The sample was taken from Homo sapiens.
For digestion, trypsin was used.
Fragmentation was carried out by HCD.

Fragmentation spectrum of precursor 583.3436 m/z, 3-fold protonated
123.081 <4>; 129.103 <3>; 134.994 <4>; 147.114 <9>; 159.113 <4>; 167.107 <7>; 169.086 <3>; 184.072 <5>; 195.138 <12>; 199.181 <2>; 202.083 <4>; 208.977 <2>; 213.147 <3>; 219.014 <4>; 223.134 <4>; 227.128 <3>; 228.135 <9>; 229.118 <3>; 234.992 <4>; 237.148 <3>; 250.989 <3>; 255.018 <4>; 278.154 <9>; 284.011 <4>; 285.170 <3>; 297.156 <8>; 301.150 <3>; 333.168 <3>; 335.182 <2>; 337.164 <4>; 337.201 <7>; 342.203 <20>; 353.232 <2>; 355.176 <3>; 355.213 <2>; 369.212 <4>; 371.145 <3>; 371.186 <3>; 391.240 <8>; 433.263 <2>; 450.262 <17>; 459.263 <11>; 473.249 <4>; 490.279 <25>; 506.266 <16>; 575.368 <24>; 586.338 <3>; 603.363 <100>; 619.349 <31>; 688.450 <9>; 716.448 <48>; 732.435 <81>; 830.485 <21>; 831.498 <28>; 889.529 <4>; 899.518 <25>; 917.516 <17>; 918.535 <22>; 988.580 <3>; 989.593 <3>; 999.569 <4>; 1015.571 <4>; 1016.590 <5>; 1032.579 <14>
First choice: RYLGILNSVLLDLMK (0.99)
PTMs: none
Molecular formula: C80H138N20O21S
Monoisotopic mass: 1747.0066 Da
Mass error: +1.3 ppm
Explained intensity: 82%
Bonds covered: 11 of 14
Organism: Homo sapiens
Residues whose order the peaks leave open: R1-G4
Ion assignments: 603.363 (b(5)), 732.435 (y(6)), 716.448 (b(6)), 619.349 (y(5)), 831.498 (y(7)), 490.279 (b(4)), 899.518 (b(8)-H2O), 575.368 (a(5)), 918.535 (y(8)), 830.485 (b(7)), 342.203 (internal LLD), 917.516 (b(8)), 450.262 (b(8)-H2O++), 506.266 (y(4)), 1032.579 (y(9)), 459.263 (b(8)++), 228.135 (internal LN), 688.450 (a(6)), 147.114 (y(1)), 278.154 (y(2)), 391.240 (y(3)), 184.072 (internal NS-H2O), 1016.590 (b(9)), 473.249 (b(4)-NH3), 202.083 (internal NS), 889.529 (a(8)), 999.569 (b(9)-NH3), 229.118 (internal LD), 129.103 (y(1)-H2O), 586.338 (b(5)-NH3), 301.150 (internal NSV)